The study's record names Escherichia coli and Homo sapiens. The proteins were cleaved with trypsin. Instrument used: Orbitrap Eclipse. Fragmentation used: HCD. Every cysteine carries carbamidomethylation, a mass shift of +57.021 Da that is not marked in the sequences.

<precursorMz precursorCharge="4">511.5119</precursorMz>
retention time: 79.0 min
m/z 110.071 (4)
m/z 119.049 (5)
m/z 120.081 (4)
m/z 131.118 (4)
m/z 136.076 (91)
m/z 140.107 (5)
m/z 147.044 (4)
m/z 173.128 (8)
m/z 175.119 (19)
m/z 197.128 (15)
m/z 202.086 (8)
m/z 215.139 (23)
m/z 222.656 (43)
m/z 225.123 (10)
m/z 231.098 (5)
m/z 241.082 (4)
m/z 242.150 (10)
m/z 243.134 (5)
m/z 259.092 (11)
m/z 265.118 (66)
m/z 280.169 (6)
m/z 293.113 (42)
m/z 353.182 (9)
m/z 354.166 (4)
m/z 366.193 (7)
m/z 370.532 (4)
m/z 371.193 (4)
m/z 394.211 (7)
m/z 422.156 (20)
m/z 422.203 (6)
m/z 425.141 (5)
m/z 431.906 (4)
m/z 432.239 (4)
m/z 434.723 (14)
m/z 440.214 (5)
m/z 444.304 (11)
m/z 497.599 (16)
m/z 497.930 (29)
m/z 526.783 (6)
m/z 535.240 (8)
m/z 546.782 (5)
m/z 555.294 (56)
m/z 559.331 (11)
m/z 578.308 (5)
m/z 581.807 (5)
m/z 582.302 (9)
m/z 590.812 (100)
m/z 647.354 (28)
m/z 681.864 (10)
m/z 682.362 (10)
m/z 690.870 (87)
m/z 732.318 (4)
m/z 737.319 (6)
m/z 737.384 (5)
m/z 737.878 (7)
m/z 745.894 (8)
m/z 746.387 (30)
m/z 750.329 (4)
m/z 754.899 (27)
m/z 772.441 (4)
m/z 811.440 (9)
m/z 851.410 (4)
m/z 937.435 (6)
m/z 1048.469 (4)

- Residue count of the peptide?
  It has 17 residues.

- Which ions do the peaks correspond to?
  {"y1 +R": 175.119, "y3 +LR": 444.304, "y3²⁺": 222.656, "y4 +D": 559.331, "y4²⁺": 280.169, "y6²⁺ +GD": 366.193, "y7²⁺ +H": 434.723, "y8²⁺ +K(+56.03)": 526.783, "y9²⁺ +G": 555.294, "y9³⁺": 370.532, "y10²⁺ +A": 590.812, "y10³⁺": 394.211, "y11²⁺ +L": 647.354, "y11³⁺": 431.906, "y12²⁺ +S": 690.870, "y13²⁺ +Q": 754.899, "y14²⁺ +L": 811.440, "b2 +YE": 293.113, "b3 +E": 422.156, "b4 +L": 535.240, "b6 +QS": 750.329, "y7-NH3": 851.410, "y9-NH3²⁺": 546.782, "y10-H2O²⁺": 581.807, "y10-NH3²⁺": 582.302, "y12-H2O²⁺": 681.864, "y12-NH3²⁺": 682.362, "y13-H2O²⁺": 745.894, "y13-NH3²⁺": 746.387, "b6-H2O": 732.318, "a2": 265.118, "int. EL-CO": 215.139, "int. EL-H2O": 225.123, "int. EE-CO": 231.098, "int. EE-H2O": 241.082, "int. LQ": 242.150, "int. EL": 243.134, "int. EE": 259.092, "int. ELQ-H2O": 353.182, "int. ELQ": 371.193, "int. HGDD": 425.141, "H immonium": 110.071, "Y immonium": 136.076, "y11³⁺ 13C": 432.239}

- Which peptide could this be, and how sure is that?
  YEELQSLAGK(+56.03)HGDDLRR
Confidence in the match: 0.90

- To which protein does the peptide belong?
  Keratin, type II cytoskeletal 8 (KRT8, P05787, Homo sapiens), residues 286 to 302.